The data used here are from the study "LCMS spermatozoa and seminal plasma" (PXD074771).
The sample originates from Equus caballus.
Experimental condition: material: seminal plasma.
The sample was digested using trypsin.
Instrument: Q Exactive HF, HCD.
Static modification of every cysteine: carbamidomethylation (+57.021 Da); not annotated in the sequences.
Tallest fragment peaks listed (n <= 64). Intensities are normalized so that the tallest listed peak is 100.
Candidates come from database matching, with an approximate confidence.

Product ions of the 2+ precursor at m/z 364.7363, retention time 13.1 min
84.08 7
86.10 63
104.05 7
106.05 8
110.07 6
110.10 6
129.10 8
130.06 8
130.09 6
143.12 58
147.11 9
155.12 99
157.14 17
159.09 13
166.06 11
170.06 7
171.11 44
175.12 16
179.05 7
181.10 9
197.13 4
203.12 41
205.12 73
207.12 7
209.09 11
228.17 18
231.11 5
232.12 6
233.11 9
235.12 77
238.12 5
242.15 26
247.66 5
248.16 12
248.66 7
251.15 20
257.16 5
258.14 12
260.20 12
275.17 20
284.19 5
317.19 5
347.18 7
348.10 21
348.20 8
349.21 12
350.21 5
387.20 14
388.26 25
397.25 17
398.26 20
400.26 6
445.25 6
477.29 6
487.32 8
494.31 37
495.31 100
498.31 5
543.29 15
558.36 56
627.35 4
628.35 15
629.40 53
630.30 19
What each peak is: y1 = 147.11; y2 = 275.17; y3 = 388.26; y4 = 487.32; y5 = 558.36; y6 = 629.40; b2 = 171.11; b3 = 242.15; y1-H2O = 129.10; y1-NH3 = 130.09; y2-H2O = 257.16; y2-NH3 = 258.14; a2 = 143.12; int(AVI) = 284.19; imm K-NH3 = 84.08; imm L/I = 86.10
Putative IDs:
  VAAVIQK (0.99)
Monoisotopic mass: 727.4592 Da
Precursor error: -1.6 ppm
Share of listed intensity explained: 32%
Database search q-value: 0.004
Protein: Bleomycin hydrolase (BLMH, A0A9L0SFE8)
Position in protein: 158-164
Residues the ladder does not order: none